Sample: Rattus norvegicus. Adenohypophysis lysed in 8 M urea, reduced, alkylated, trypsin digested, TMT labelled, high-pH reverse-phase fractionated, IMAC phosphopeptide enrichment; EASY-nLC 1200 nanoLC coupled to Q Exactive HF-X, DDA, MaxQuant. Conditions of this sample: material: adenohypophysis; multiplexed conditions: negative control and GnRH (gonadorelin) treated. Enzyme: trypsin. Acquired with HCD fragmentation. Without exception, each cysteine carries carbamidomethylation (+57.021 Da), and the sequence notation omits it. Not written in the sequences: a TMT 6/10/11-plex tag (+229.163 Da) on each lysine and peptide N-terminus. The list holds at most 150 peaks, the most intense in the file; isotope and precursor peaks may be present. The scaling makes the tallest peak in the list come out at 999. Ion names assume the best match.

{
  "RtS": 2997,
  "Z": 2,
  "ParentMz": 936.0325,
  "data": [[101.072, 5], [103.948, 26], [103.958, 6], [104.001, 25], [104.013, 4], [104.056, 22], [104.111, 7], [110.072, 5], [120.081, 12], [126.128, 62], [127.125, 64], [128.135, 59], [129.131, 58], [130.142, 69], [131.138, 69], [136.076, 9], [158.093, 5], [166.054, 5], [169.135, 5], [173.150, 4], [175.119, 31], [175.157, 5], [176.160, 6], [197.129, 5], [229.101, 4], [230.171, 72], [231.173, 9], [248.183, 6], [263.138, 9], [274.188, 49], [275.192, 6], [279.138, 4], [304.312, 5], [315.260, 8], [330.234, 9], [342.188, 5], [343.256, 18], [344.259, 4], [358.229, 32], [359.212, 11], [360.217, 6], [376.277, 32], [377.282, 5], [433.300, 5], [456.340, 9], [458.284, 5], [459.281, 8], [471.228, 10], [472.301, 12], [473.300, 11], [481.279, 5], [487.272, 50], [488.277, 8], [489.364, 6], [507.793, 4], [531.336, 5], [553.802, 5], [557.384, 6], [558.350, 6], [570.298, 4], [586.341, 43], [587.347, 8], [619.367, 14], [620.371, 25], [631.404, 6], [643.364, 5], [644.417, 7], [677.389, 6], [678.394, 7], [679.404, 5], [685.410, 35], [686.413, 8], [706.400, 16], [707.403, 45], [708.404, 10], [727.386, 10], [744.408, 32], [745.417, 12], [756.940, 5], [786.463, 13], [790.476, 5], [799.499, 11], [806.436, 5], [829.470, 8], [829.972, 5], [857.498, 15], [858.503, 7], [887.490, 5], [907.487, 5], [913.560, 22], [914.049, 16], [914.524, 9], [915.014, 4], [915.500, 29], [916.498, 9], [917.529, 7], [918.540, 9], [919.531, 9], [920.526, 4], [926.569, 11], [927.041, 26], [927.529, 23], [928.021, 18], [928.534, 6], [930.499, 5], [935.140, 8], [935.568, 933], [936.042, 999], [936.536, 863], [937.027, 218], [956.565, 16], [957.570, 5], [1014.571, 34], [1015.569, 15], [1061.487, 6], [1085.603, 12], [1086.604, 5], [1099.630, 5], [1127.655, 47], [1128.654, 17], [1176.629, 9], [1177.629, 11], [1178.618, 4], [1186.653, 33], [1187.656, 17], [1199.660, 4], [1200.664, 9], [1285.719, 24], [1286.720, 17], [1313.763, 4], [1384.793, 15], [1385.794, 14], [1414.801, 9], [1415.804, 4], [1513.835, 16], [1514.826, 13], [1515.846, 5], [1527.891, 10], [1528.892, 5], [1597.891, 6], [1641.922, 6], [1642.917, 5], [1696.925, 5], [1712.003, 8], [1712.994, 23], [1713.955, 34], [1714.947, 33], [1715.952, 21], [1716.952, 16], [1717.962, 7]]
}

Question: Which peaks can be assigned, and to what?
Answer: imm. Q (101.072), tag reporter (126.128), tag reporter (127.125), tag reporter (128.135), tag reporter (129.131), tag reporter (130.142), tag reporter (131.138), y1-NH3 (158.093), y1 (175.119), int(PM) (229.101), tag ion (230.171), tag ion isotope (231.173), y2 (274.188), y2 isotope (275.192), a1 (330.234), int(IPM) (342.188), b1 (358.229), a2 (459.281), int(PMLE) (471.228), b2 (487.272), b2 isotope (488.277), a3 (558.350), int(PMLEV) (570.298), b3 (586.341), b3 isotope (587.347), y11^2+ (643.364), b4 (685.410), b4 isotope (686.413), y6-NH3 (727.386), y6 (744.408), y6 isotope (745.417), b5 (786.463), y7 (857.498), y7 isotope (858.503), b6 (915.500), b6 isotope (916.498), y8 (956.565), y8 isotope (957.570), b7 (1014.571), b7 isotope (1015.569), y9 (1085.603), y9 isotope (1086.604), b8 (1127.655), b8 isotope (1128.654), y10 (1186.653), y10 isotope (1187.656), y11 (1285.719), y11 isotope (1286.720), y12 (1384.793), y12 isotope (1385.794), y13 (1513.835), y13 isotope (1514.826), b12 (1597.891)

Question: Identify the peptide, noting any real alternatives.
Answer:
- QEVVTEVIPMLEVR (99%)